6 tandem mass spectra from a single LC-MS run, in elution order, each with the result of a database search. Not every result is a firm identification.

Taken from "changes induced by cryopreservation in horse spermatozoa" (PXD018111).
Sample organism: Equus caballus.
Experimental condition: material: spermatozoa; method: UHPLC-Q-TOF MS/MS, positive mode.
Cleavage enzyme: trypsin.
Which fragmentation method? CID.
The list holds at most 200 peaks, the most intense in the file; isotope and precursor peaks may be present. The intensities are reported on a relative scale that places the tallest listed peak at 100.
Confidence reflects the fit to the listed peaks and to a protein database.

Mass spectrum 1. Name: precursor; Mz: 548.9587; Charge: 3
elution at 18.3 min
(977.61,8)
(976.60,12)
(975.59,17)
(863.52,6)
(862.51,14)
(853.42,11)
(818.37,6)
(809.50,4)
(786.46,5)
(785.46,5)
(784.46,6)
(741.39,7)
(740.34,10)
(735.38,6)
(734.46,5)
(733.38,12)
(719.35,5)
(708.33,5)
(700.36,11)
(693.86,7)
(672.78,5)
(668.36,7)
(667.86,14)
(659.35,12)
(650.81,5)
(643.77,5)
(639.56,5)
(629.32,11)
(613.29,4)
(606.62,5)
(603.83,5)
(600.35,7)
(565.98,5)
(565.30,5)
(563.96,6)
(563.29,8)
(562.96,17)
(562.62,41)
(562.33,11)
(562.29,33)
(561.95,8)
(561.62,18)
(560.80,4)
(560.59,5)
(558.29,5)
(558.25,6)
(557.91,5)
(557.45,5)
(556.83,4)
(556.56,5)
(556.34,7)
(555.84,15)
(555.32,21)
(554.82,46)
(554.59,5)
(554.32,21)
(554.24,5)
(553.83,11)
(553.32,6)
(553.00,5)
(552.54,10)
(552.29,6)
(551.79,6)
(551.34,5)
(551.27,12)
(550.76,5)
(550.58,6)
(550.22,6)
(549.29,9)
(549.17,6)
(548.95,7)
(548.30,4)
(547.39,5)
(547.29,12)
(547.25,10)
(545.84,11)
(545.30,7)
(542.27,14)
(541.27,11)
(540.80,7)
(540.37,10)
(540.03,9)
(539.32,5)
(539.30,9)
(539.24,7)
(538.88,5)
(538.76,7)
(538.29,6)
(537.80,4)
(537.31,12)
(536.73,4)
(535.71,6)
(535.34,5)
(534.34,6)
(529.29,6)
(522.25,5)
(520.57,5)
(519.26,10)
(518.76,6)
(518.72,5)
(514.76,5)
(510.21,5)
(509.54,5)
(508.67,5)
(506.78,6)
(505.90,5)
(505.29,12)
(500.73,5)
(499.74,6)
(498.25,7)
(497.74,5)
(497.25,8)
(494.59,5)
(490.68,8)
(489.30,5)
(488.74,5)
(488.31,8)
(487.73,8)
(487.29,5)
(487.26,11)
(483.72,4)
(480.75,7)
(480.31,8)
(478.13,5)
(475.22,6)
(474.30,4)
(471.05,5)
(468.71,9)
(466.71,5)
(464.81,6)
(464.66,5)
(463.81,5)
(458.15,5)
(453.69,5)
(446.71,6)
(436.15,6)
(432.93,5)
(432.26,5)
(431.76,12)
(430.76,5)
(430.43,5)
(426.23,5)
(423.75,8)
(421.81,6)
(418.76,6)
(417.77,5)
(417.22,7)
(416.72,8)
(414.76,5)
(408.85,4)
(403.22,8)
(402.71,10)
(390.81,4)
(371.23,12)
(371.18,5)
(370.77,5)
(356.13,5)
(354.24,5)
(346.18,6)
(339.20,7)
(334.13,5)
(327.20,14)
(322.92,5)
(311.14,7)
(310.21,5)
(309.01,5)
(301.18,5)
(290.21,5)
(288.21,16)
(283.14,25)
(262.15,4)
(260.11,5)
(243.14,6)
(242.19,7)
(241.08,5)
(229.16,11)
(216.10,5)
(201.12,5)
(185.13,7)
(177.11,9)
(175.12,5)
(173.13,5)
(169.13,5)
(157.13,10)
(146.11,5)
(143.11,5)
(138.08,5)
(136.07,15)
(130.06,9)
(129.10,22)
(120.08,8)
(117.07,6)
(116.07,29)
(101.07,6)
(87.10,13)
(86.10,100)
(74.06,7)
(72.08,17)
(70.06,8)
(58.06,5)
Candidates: {"YFQDGHIAILSQPR": "90%"}
PTMs: none
Chemical formula: C75H113N21O21
Intensity explained: 17%
Cleavages seen: 7 of 13
Organism: Equus caballus
Ion assignments: [(175.12, "y1"), (487.26, "y4"), (784.46, "y7"), (603.83, "y11^2+"), (667.86, "y12^2+"), (741.39, "y13^2+"), (311.14, "b2"), (466.71, "b8^2+"), (537.31, "y10-H2O^2+"), (537.80, "y10-NH3^2+"), (283.14, "a2"), (548.95, "p^3+"), (426.23, "internal LSQP"), (70.06, "P immonium"), (86.10, "L/I immonium"), (120.08, "F immonium"), (136.07, "Y immonium"), (87.10, "L/I immonium iso1"), (549.29, "p^3+ iso1"), (668.36, "y12^2+ iso1"), (785.46, "y7 iso1"), (786.46, "y7 iso2")]

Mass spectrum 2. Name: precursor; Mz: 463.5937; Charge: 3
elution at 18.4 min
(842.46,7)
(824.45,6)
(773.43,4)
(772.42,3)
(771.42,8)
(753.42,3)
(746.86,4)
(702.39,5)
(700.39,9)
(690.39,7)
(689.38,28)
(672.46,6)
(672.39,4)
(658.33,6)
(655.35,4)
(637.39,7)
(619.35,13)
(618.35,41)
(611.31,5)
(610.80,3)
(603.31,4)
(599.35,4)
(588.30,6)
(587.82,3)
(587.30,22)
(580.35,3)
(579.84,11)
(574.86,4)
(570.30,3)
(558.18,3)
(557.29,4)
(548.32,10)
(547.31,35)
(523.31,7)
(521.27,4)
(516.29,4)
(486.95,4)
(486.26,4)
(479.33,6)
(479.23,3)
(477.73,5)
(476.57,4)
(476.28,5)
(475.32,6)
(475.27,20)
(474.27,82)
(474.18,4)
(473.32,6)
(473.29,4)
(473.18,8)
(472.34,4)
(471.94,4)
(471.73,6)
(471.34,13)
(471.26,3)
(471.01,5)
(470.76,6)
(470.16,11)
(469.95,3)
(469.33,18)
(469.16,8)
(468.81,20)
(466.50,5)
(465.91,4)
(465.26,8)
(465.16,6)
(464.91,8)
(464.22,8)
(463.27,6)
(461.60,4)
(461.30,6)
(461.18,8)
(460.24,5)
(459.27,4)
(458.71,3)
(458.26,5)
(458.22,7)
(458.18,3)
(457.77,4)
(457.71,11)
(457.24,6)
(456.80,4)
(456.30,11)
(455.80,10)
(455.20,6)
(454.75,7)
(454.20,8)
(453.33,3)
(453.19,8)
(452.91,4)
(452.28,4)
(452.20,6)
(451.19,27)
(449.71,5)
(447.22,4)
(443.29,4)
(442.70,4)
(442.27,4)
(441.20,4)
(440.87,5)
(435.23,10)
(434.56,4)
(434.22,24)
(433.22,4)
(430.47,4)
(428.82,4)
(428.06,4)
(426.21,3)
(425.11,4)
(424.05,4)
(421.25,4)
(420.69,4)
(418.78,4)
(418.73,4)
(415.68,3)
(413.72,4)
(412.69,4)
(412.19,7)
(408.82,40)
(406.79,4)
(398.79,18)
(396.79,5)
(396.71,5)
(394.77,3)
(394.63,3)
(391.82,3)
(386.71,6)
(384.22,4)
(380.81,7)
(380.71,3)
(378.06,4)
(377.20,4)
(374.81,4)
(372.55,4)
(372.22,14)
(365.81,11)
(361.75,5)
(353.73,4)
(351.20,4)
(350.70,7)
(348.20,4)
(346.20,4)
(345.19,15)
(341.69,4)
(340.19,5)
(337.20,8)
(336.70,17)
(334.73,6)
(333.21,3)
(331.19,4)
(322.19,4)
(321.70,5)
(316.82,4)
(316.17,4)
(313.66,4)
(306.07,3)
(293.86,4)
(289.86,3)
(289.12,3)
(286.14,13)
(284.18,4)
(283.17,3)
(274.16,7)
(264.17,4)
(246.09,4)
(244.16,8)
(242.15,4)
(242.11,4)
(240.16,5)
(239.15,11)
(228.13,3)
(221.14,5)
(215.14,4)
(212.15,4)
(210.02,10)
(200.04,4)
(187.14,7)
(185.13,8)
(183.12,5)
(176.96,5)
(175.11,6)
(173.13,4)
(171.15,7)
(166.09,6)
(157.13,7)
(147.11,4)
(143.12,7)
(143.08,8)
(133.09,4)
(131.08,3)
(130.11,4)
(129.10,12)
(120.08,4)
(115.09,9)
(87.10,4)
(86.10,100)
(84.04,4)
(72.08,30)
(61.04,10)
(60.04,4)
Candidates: {"TLKDEIAALSAEK": "99%"}
PTMs: none
Chemical formula: C60H105N15O22
Intensity explained: 27%
Cleavages seen: 8 of 12
Organism: Equus caballus
Ion assignments: [(147.11, "y1"), (434.22, "y4"), (547.31, "y5"), (274.16, "y5^2+"), (618.35, "y6"), (689.38, "y7"), (345.19, "y7^2+"), (587.82, "y11^2+"), (215.14, "b2"), (458.26, "b4"), (587.30, "b5"), (700.39, "b6"), (350.70, "b6^2+"), (771.42, "b7"), (842.46, "b8"), (129.10, "y1-H2O"), (341.69, "b6-H2O^2+"), (753.42, "b7-H2O"), (824.45, "b8-H2O"), (187.14, "a2"), (672.39, "a6"), (486.26, "internal LKDE"), (60.04, "S immonium"), (84.04, "E-H2O immonium"), (86.10, "L/I immonium"), (87.10, "L/I immonium iso1"), (351.20, "b6^2+ iso1"), (435.23, "y4 iso1"), (588.30, "b5 iso1"), (619.35, "y6 iso1"), (690.39, "y7 iso1"), (772.42, "b7 iso1")]

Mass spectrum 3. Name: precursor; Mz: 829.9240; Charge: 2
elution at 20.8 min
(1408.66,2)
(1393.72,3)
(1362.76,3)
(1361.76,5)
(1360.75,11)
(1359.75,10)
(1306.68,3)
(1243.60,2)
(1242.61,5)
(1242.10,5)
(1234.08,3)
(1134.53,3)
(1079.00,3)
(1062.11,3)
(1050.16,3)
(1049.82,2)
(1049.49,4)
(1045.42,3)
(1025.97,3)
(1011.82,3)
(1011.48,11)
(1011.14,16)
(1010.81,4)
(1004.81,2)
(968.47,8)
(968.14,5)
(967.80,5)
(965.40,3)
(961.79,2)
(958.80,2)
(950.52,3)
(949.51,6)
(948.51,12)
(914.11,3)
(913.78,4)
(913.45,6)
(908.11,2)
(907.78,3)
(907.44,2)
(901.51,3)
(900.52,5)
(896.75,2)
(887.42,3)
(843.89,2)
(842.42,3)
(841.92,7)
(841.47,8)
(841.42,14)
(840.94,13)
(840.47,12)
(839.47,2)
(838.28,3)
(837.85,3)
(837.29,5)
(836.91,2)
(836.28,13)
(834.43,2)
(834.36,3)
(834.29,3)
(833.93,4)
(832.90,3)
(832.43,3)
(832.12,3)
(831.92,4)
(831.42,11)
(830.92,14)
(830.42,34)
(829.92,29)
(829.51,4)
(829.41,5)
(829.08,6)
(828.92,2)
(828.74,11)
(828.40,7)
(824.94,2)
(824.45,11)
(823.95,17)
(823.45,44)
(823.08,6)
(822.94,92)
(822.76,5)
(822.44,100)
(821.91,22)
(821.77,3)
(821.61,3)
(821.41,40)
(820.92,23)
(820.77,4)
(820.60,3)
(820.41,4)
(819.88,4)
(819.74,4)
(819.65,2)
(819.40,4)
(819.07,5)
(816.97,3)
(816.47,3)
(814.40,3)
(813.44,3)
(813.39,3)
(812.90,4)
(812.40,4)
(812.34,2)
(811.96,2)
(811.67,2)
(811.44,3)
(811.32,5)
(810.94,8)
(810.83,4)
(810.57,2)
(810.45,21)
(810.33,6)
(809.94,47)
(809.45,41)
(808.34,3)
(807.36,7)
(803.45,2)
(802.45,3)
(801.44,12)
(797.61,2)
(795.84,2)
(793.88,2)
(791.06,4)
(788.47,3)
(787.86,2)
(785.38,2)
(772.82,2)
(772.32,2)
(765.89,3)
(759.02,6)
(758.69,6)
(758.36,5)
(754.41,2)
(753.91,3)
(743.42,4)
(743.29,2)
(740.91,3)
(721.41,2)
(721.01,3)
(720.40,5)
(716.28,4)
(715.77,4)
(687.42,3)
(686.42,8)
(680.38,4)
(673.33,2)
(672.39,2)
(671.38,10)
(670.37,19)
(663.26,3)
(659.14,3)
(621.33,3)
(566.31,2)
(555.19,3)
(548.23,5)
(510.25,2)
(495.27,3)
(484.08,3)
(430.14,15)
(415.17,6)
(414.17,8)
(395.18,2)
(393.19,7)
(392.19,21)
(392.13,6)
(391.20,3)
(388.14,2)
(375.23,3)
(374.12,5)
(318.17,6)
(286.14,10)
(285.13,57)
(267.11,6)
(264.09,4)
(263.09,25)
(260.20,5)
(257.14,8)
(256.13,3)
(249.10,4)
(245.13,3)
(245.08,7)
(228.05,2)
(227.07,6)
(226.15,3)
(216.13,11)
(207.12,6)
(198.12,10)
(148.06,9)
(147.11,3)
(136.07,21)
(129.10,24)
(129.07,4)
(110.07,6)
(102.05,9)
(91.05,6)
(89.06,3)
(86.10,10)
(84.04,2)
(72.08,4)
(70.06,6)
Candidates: {"QHSSSNMVIMLIGNK": "60%", "another sequence or form": "40%"}
Ion assignments: [(147.11, "y1"), (318.17, "y3"), (788.47, "y7"), (1306.68, "y12"), (1393.72, "y13"), (765.89, "y14^2+"), (772.32, "b7"), (129.10, "y1-H2O"), (249.10, "b2-NH3"), (820.92, "p-H2O^2+"), (821.41, "p-NH3^2+"), (829.92, "p^2+"), (72.08, "V immonium"), (84.04, "Q-NH3 immonium"), (86.10, "L/I immonium"), (110.07, "H immonium"), (821.91, "p-NH3^2+ iso1"), (830.42, "p^2+ iso1"), (830.92, "p^2+ iso2"), (831.42, "p^2+ iso3")]

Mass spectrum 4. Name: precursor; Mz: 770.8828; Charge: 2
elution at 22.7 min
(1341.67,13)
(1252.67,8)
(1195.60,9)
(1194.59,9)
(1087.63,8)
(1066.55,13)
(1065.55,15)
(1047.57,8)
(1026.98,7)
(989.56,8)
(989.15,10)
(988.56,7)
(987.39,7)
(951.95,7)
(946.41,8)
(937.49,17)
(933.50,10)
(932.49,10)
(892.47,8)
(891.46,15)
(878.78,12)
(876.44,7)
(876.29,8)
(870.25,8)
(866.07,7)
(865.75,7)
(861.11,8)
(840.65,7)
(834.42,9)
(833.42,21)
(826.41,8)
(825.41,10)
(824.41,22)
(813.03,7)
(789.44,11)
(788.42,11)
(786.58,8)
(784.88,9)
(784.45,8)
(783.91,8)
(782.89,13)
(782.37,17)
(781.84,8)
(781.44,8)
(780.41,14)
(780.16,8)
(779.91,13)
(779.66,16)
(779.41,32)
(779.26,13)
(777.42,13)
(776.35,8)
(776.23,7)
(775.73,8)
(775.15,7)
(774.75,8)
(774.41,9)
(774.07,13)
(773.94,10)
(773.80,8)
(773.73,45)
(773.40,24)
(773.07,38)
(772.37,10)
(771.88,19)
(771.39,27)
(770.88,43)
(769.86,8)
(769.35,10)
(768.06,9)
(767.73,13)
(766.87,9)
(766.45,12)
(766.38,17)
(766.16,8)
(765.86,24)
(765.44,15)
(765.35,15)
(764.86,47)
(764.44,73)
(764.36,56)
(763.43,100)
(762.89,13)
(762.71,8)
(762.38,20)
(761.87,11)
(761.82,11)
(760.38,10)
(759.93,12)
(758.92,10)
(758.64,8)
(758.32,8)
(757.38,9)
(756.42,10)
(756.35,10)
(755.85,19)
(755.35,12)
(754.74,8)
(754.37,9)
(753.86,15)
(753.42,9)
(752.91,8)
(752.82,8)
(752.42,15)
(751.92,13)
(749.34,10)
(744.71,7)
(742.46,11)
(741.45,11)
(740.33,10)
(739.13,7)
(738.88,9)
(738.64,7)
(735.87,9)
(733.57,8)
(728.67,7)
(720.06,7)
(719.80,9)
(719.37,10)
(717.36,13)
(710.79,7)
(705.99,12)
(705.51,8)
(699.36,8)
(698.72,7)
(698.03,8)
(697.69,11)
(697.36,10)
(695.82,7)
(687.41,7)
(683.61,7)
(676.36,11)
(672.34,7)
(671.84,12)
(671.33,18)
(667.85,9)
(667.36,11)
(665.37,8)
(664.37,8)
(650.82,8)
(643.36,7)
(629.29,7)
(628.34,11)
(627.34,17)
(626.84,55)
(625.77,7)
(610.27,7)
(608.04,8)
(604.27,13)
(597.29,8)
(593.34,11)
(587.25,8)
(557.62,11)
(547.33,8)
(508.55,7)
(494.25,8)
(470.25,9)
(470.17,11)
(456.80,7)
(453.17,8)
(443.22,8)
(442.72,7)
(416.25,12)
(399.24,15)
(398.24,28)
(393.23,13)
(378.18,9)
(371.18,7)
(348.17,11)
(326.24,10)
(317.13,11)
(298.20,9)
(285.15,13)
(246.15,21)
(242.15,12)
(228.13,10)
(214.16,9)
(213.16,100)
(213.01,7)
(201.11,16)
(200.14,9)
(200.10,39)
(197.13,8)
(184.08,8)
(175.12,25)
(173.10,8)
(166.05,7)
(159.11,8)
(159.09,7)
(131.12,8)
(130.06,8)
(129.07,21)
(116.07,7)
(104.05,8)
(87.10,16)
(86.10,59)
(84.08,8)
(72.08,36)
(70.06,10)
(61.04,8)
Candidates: {"AQFEQLC(+57.02)ASLFAR": "99%"}
PTMs: carbamidomethylation on C7
Chemical formula: C68H105N19O20S
Intensity explained: 17%
Cleavages seen: 10 of 12
Organism: Equus caballus
Ion assignments: [(175.12, "y1"), (246.15, "y2"), (393.23, "y3"), (593.34, "y5"), (664.37, "y6"), (824.41, "y7"), (937.49, "y8"), (1065.55, "y9"), (1194.59, "y10"), (1341.67, "y11"), (671.33, "y11^2+"), (200.10, "b2"), (604.27, "b5"), (717.36, "b6"), (587.25, "b5-NH3"), (761.87, "p-H2O^2+"), (762.38, "p-NH3^2+"), (770.88, "p^2+"), (86.10, "L/I immonium"), (671.84, "y11^2+ iso1"), (672.34, "y11^2+ iso2"), (771.39, "p^2+ iso1"), (825.41, "y7 iso1"), (826.41, "y7 iso2"), (1066.55, "y9 iso1"), (1195.60, "y10 iso1")]

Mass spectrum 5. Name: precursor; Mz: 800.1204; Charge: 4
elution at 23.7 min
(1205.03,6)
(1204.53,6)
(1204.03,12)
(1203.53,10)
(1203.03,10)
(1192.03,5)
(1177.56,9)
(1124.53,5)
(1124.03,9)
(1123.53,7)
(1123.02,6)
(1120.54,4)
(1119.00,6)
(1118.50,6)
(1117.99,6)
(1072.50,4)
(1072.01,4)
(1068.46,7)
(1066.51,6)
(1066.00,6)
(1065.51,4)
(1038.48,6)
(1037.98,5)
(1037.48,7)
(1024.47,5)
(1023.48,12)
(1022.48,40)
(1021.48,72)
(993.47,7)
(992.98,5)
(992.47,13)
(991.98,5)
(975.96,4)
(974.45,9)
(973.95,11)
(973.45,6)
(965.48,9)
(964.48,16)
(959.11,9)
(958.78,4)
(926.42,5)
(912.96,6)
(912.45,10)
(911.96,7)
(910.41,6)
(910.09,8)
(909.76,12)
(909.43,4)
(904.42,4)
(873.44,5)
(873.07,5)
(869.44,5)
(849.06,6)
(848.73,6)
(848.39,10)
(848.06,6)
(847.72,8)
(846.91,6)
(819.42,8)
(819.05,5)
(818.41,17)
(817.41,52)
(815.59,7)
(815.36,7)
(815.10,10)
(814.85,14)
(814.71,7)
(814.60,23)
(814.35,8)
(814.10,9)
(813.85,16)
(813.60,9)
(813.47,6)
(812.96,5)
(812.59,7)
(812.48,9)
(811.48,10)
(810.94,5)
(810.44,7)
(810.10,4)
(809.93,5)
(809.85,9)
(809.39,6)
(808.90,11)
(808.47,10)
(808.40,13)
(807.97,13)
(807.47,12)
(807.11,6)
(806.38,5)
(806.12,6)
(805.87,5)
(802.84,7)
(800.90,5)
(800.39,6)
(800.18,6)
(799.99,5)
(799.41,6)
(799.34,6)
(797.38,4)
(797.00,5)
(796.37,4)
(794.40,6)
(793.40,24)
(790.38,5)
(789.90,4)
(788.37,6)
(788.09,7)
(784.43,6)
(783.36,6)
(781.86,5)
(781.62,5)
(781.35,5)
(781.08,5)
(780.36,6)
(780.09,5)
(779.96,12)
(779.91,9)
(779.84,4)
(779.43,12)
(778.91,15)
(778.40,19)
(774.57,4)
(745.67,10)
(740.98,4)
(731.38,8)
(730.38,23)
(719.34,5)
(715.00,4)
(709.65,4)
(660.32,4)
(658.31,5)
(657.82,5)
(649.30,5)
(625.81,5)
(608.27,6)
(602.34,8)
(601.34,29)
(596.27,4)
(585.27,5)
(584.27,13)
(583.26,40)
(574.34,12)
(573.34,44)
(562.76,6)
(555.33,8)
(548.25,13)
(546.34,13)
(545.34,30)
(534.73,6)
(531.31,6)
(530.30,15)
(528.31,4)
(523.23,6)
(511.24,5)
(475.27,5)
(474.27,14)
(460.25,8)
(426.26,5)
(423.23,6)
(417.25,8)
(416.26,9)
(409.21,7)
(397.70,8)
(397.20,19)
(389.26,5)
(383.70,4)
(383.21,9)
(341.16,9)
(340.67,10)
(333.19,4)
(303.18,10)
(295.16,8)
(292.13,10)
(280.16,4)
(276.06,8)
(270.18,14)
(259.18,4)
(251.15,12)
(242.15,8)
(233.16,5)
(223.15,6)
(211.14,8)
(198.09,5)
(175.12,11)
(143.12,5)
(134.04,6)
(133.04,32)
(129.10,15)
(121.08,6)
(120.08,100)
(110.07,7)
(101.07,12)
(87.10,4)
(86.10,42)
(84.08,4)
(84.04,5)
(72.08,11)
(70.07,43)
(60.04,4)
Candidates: {"HLATC(+57.02)PLC(+57.02)DFC(+57.02)SLKLEQC(+57.02)FSEANLQR": "99%"}
PTMs: carbamidomethylation on C5, carbamidomethylation on C8, carbamidomethylation on C11 and carbamidomethylation on C18
Chemical formula: C135H213N39O43S4
Intensity explained: 41%
Cleavages seen: 19 of 25
Organism: Equus caballus
Ion assignments: [(175.12, "y1"), (303.18, "y2"), (416.26, "y3"), (530.30, "y4"), (601.34, "y5"), (730.38, "y6"), (817.41, "y7"), (409.21, "y7^2+"), (964.48, "y8"), (562.76, "y9^2+"), (911.96, "y15^2+"), (991.98, "y16^2+"), (1065.51, "y17^2+"), (1123.02, "y18^2+"), (1203.03, "y19^2+"), (251.15, "b2"), (423.23, "b4"), (583.26, "b5"), (292.13, "b5^2+"), (340.67, "b6^2+"), (793.40, "b7"), (397.20, "b7^2+"), (1068.46, "b9"), (534.73, "b9^2+"), (608.27, "b10^2+"), (973.45, "b16^2+"), (649.30, "b16^3+"), (1037.48, "b17^2+"), (223.15, "a2"), (211.14, "internal PL"), (242.15, "internal LQ"), (276.06, "internal C(+57.02)D"), (60.04, "S immonium"), (70.07, "P immonium"), (84.04, "E-H2O immonium"), (84.08, "K-NH3 immonium"), (86.10, "L/I immonium"), (101.07, "Q immonium"), (110.07, "H immonium"), (120.08, "F immonium"), (133.04, "C(cam) immonium"), (87.10, "L/I immonium iso1"), (121.08, "F immonium iso1"), (397.70, "b7^2+ iso1"), (531.31, "y4 iso1"), (584.27, "b5 iso1"), (585.27, "b5 iso2"), (602.34, "y5 iso1"), (731.38, "y6 iso1"), (794.40, "b7 iso1"), (818.41, "y7 iso1"), (819.42, "y7 iso2"), (912.45, "y15^2+ iso1"), (965.48, "y8 iso1"), (973.95, "b16^2+ iso1"), (974.45, "b16^2+ iso2"), (1037.98, "b17^2+ iso1"), (1038.48, "b17^2+ iso2"), (1203.53, "y19^2+ iso1"), (1204.03, "y19^2+ iso2"), (1204.53, "y19^2+ iso3")]

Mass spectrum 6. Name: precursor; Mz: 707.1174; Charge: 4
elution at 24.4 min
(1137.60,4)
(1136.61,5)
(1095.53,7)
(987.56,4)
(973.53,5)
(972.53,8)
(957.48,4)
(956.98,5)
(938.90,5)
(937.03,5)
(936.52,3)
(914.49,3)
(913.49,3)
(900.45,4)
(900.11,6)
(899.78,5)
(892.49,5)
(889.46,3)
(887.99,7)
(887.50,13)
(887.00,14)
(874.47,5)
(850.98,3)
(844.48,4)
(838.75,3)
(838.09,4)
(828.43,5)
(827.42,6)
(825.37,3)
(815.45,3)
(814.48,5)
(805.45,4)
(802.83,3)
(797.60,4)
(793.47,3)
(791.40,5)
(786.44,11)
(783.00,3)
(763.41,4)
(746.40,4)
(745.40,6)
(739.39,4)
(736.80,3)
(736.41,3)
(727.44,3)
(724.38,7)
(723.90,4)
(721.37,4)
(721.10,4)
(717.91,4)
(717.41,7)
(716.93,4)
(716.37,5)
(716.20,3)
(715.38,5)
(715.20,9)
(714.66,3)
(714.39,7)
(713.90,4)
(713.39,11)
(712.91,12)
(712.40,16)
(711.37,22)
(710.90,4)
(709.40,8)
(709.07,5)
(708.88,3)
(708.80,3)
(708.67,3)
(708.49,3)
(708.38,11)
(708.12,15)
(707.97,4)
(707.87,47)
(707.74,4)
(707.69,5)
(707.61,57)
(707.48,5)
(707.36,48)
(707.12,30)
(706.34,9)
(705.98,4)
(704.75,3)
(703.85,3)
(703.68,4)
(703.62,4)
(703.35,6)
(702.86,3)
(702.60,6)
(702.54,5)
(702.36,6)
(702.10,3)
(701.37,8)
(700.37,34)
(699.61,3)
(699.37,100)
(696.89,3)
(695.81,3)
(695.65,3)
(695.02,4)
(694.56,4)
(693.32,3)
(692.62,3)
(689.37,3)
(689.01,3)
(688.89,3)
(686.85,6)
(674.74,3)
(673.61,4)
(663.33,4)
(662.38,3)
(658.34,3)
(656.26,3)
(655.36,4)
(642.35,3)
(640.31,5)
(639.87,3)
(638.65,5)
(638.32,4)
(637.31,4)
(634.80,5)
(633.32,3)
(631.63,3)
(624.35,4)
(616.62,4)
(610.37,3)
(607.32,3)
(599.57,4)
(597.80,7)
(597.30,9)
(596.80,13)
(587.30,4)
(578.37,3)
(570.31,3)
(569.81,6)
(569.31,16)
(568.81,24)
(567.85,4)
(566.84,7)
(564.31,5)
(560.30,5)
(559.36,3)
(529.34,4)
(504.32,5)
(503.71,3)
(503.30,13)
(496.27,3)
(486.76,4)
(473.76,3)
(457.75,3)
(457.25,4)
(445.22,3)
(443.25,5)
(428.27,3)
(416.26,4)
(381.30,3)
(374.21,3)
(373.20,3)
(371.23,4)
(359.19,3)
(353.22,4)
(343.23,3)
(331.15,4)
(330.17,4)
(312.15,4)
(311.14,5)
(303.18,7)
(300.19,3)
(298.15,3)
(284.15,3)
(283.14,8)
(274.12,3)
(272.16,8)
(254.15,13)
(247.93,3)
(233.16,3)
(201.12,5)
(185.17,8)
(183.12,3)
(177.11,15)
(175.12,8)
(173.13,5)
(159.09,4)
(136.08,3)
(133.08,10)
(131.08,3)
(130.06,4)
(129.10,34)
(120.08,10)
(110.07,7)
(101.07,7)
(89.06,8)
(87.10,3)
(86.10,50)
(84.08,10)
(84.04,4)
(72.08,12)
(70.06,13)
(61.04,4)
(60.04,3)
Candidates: {"KWEFTVPFHQALSGFHPAPLC(+57.02)SIR": "90%"}
PTMs: carbamidomethylation on C21
Chemical formula: C133H193N35O32S
Intensity explained: 28%
Cleavages seen: 7 of 23
Organism: Equus caballus
Ion assignments: [(175.12, "y1"), (745.40, "y6"), (373.20, "y6^2+"), (913.49, "y8"), (457.25, "y8^2+"), (763.41, "y14^2+"), (827.42, "y15^2+"), (899.78, "y23^3+"), (791.40, "b6"), (956.98, "b16^2+"), (638.32, "b16^3+"), (298.15, "b2-NH3"), (1137.60, "b20-NH3^2+"), (702.60, "p-H2O^4+"), (707.12, "p^4+"), (60.04, "S immonium"), (70.06, "P immonium"), (72.08, "V immonium"), (84.04, "E-H2O immonium"), (84.08, "K-NH3 immonium"), (86.10, "L/I immonium"), (101.07, "Q immonium"), (110.07, "H immonium"), (120.08, "F immonium"), (159.09, "W immonium"), (87.10, "L/I immonium iso1"), (638.65, "b16^3+ iso1"), (702.86, "p-H2O^4+ iso1"), (707.36, "p^4+ iso1"), (707.61, "p^4+ iso2"), (707.87, "p^4+ iso3"), (746.40, "y6 iso1"), (900.11, "y23^3+ iso1"), (900.45, "y23^3+ iso2"), (914.49, "y8 iso1"), (957.48, "b16^2+ iso1")]